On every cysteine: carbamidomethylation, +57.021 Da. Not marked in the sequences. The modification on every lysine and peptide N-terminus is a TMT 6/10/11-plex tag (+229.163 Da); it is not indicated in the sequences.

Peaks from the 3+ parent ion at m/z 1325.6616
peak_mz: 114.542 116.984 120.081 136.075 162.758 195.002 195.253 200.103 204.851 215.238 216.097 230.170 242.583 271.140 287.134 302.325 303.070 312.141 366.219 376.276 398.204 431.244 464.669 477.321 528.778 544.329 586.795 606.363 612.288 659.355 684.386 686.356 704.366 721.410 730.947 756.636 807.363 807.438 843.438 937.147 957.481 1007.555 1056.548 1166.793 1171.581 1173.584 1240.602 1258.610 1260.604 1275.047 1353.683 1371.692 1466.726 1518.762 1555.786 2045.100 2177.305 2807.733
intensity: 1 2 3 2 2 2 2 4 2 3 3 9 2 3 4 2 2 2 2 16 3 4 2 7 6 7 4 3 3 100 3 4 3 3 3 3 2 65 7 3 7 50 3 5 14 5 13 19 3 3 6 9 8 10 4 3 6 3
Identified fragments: 120.081 Imm-F | 136.075 Imm-Y | 200.103 internal AQ | 216.097 internal SQ | 230.170 intact tag | 271.140 internal AAQ | 287.134 internal QAS | 376.276 y_1 | 398.204 internal PSNV | 431.244 b_2 | 477.321 y_2 | 544.329 b_3 | 606.363 y_3 | 659.355 b_4 | 807.438 y_5 | 843.438 b_6 | 957.481 b_7 | 1007.555 y_7 | 1056.548 b_8 | 1171.581 b_9 | 1240.602 b_10-H2O | 1258.610 b_10 | 1353.683 b_11-H2O | 1371.692 b_11 | 1466.726 y_11 | 1518.762 b_12
Best hit: SNLDPSNVDSLFYAAQASQALSGCEISISNETK
How sure: 99%
PTMs: only the fixed ones
Monoisotopic mass: 3973.9621 Da
Share of listed intensity explained: 80%
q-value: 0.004
From protein: Dolichyl-diphosphooligosaccharide--protein glycosyltransferase subunit 2 (RPN2, P04844)
Species: Homo sapiens
Neutral mass: 3973.963 Da
Residues the ladder does not order: S1-N2, P5-S6, Y13-S22, G23-I26, S27-I28, S29-N30

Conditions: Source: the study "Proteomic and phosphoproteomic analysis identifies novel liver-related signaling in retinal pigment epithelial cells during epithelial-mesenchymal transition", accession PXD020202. Organism: Homo sapiens. Conditions of this sample: strain: hiPSC-derived retinal pigment epithelium (from IMR-90 fibroblast iPSCs); material: cells. The peptides result from digestion with trypsin. Source instrument: Q Exactive. Peaks come from MaxQuant's processed lists, in which most multiply charged fragments are given as 1+.